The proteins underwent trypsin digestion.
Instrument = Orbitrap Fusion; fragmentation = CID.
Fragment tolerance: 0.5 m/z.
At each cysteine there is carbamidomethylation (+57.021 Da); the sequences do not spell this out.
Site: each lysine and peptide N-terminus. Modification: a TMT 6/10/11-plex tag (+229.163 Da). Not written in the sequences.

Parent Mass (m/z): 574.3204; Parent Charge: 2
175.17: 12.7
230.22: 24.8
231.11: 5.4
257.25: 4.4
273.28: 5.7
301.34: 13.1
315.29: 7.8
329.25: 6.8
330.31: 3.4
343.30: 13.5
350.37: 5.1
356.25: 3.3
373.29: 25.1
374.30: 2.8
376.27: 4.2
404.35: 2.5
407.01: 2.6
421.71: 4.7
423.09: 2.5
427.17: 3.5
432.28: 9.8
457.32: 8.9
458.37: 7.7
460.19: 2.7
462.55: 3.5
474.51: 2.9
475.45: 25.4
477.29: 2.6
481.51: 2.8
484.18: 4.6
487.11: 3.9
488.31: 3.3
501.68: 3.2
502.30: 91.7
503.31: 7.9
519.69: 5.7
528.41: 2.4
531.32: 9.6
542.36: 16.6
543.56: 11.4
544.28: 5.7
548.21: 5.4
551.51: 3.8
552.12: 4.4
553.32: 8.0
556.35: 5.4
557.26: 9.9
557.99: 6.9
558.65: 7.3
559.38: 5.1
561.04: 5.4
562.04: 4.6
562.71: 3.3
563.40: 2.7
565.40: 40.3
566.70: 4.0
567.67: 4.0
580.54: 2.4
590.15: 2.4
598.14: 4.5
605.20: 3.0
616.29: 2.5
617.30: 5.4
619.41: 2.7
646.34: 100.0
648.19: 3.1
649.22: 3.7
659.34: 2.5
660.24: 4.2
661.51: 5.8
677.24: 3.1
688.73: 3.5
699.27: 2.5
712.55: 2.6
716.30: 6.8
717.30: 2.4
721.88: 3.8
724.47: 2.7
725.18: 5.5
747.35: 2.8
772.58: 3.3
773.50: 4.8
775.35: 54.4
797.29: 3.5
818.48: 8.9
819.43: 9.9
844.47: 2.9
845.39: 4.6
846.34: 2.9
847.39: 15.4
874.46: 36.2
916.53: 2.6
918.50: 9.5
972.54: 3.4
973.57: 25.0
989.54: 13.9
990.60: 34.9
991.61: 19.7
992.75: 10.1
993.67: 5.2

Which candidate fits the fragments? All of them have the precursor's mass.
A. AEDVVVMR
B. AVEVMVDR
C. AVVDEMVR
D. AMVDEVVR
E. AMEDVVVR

D. Match counts for b and y ions: 4 for A, 6 for B, 7 for C, 13 for D and 10 for E.

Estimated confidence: 99%
Ion assignments:
175.17,y1
273.28,a1
301.34,b1
356.25,y3-NH3
373.29,y3
374.30,y3 13C
404.35,a2
432.28,b2
502.30,y4
531.32,b3
565.40,precursor-H2O++
617.30,y5
646.34,b4
716.30,y6
717.30,y6 13C
775.35,b5
847.39,y7
874.46,b6
973.57,b7